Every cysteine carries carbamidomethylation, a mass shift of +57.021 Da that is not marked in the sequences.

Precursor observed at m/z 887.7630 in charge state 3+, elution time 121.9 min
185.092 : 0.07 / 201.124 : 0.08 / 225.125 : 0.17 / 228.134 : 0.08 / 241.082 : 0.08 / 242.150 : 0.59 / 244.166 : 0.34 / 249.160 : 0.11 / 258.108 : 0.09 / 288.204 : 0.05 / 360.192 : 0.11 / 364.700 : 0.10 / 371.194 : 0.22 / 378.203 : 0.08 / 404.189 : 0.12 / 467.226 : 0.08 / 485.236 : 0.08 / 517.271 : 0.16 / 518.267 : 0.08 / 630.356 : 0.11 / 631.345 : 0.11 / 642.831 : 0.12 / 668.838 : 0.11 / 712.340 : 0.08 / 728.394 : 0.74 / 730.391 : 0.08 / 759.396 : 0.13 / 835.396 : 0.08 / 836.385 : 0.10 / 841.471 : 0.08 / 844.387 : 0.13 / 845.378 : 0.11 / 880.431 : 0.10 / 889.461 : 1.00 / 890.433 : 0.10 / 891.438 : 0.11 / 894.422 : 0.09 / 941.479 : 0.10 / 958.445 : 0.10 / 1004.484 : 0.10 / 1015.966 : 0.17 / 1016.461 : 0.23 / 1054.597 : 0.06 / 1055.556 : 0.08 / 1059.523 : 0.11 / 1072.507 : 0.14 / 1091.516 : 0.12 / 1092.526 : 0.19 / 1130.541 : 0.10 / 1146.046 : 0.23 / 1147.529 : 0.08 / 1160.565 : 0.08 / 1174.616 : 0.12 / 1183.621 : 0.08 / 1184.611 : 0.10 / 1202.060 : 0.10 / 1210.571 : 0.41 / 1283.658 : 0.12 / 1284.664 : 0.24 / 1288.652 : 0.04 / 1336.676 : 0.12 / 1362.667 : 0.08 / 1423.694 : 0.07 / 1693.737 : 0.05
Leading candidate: LQEFIDEVMGHSSESMLPGSGSVPK
Certainty: 99%
Formula: C114H181N29O40S2
Precursor error: +7.9 ppm
Cleavages seen: 12 of 24
What each peak is:
* 728.394 = y8
* 242.150 = b2
* 1210.571 = y23^2
* 244.166 = y2
* 1146.046 = y22^2
* 1016.461 = b18^2 M+1
* 371.194 = b3
* 225.125 = b2-NH3
* 1015.966 = b18^2
* 1072.507 = y21^2
* 844.387 = y17^2
* 845.378 = b15^2
* 631.345 = b5
* 836.385 = b15-H2O^2
* 1202.060 = y23-NH3^2
* 958.445 = y19^2
* 364.700 = y8^2
* 258.108 = internal-QE
* 518.267 = b4
* 841.471 = y9
* 835.396 = y17-H2O^2
* 485.236 = internal-PGSGSV
* 1362.667 = y14

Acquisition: The sample was prepared from Homo sapiens. Experimental condition: material: glioblastoma cell line cells. Dissociation method: HCD.